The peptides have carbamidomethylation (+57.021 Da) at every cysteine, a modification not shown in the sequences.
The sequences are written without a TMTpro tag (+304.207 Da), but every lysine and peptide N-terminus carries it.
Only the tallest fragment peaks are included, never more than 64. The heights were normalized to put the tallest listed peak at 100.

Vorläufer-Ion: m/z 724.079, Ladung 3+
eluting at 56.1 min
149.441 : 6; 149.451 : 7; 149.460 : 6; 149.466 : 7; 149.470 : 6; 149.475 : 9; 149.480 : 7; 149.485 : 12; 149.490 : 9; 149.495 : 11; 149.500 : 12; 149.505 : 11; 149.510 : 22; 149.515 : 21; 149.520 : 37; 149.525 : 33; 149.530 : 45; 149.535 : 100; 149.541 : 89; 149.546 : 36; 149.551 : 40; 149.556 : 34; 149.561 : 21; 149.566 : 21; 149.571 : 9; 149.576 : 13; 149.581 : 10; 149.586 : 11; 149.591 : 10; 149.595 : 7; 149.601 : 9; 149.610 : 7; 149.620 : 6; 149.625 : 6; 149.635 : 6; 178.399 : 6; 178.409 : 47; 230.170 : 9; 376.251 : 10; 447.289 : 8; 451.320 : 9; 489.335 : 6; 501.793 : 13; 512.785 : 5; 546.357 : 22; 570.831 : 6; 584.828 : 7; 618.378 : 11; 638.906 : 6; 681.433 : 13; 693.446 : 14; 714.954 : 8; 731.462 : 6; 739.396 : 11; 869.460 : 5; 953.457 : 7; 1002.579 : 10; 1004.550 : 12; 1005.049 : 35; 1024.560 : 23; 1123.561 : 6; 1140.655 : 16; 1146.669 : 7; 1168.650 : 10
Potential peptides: {"ALELSGTAVPPDLEK with a sodium ion in place of a proton (+21.982 Da) (unlocalised)": 0.40}
Assigned peaks:
149.441 : 6 <none>; 149.451 : 7 <none>; 149.460 : 6 <none>; 149.466 : 7 <none>; 149.470 : 6 <none>; 149.475 : 9 <none>; 149.480 : 7 <none>; 149.485 : 12 <none>; 149.490 : 9 <none>; 149.495 : 11 <none>; 149.500 : 12 <none>; 149.505 : 11 <none>; 149.510 : 22 <none>; 149.515 : 21 <none>; 149.520 : 37 <none>; 149.525 : 33 <none>; 149.530 : 45 <none>; 149.535 : 100 <none>; 149.541 : 89 <none>; 149.546 : 36 <none>; 149.551 : 40 <none>; 149.556 : 34 <none>; 149.561 : 21 <none>; 149.566 : 21 <none>; 149.571 : 9 <none>; 149.576 : 13 <none>; 149.581 : 10 <none>; 149.586 : 11 <none>; 149.591 : 10 <none>; 149.595 : 7 <none>; 149.601 : 9 <none>; 149.610 : 7 <none>; 149.620 : 6 <none>; 149.625 : 6 <none>; 149.635 : 6 <none>; 178.399 : 6 <none>; 178.409 : 47 <none>; 230.170 : 9 <none>; 376.251 : 10 <b1>; 447.289 : 8 <none>; 451.320 : 9 <y1>; 489.335 : 6 <b2>; 501.793 : 13 <none>; 512.785 : 5 <y6++>; 546.357 : 22 <none>; 570.831 : 6 <none>; 584.828 : 7 <none>; 618.378 : 11 <b3>; 638.906 : 6 <none>; 681.433 : 13 <none>; 693.446 : 14 <y3>; 714.954 : 8 <none>; 731.462 : 6 <b4>; 739.396 : 11 <none>; 869.460 : 5 <none>; 953.457 : 7 <none>; 1002.579 : 10 <none>; 1004.550 : 12 <none>; 1005.049 : 35 <none>; 1024.560 : 23 <y6>; 1123.561 : 6 <none>; 1140.655 : 16 <none>; 1146.669 : 7 <b9>; 1168.650 : 10 <none>

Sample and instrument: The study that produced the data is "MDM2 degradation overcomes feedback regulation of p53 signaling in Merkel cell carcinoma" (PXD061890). The sample is from Homo sapiens. For digestion, trypsin was used. The mass spectrometer used was Orbitrap Fusion Lumos, with HCD as the fragmentation method.